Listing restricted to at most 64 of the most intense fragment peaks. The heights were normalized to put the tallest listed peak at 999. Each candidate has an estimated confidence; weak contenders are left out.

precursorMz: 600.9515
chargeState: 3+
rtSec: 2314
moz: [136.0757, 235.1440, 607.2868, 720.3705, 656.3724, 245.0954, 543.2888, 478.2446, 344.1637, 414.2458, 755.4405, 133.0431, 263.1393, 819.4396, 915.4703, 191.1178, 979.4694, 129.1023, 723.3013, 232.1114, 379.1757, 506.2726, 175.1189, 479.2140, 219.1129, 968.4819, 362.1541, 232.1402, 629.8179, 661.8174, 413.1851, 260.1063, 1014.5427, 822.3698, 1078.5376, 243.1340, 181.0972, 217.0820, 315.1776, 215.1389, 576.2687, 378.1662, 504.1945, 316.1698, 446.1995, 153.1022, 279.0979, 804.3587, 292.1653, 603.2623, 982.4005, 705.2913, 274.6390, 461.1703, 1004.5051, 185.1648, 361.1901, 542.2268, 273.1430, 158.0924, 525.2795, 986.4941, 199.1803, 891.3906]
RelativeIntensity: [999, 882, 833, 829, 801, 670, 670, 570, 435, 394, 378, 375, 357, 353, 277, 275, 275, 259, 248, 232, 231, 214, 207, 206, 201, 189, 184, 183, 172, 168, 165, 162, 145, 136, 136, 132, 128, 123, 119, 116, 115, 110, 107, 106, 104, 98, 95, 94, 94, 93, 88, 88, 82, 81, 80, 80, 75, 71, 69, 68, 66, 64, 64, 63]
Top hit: VYDTPM[Oxidation]VC[Carbamidomethyl]VLEVM[Oxidation]GR, probability 0.99
PTMs: oxidation on M6, carbamidomethylation on C8 and oxidation on M13 | Elemental formula: C76H125N19O25S3 | Calculated monoisotopic mass: 1799.8256 Da | Backbone bonds with an ion: 13 of 14 | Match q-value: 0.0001 | Protein match: Pyrophosphate--fructose 6-phosphate 1-phosphotransferase (pfp, L7VQ55) | Position in protein: 177-191 | Taxon: Thermoclostridium stercorarium | Observed mass: 1799.833 Da
Annotation: 133.0431 imm(C(cam)), 136.0757 imm(Y), 158.0924 y1-NH3, 175.1189 y1, 215.1389 LE-CO internal, 217.0820 DT internal, 232.1114 VC[Carbamidomethyl]-CO internal, 232.1402 y2, 235.1440 a2, 243.1340 LE internal, 245.0954 PM[Oxidation] internal, 260.1063 VC[Carbamidomethyl] internal, 263.1393 b2, 279.0979 YD internal, 315.1776 y3-CH4SO, 344.1637 PM[Oxidation]V internal, 378.1662 b3, 379.1757 y3, 414.2458 y4-CH4SO, 461.1703 DTPM[Oxidation] internal, 478.2446 y4, 479.2140 b4, 504.1945 PM[Oxidation]VC[Carbamidomethyl] internal, 543.2888 y5-CH4SO, 576.2687 b5, 603.2623 PM[Oxidation]VC[Carbamidomethyl]V internal, 607.2868 y5, 629.8179 y11-CH4SO^2, 656.3724 y6-CH4SO, 661.8174 y11^2, 705.2913 b6-H2O, 720.3705 y6, 723.3013 b6, 755.4405 y7-CH4SO, 804.3587 b7-H2O, 819.4396 y7, 822.3698 b7, 915.4703 y8-CH4SO, 979.4694 y8, 982.4005 b8, 1014.5427 y9-CH4SO, 1078.5376 y9

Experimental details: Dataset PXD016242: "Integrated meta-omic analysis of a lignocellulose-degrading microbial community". Conditions of this sample: organism: SEM1b microbial consortium (Ruminiclostridium thermocellum, Coprothermobacter proteolyticus, Methanothermobacter thermautotrophicus and others); material: cells from culture; medium: spruce cellulose medium; time: 23 h. Protease for the digest: trypsin. Fragmentation by HCD; spectra measured on Q Exactive.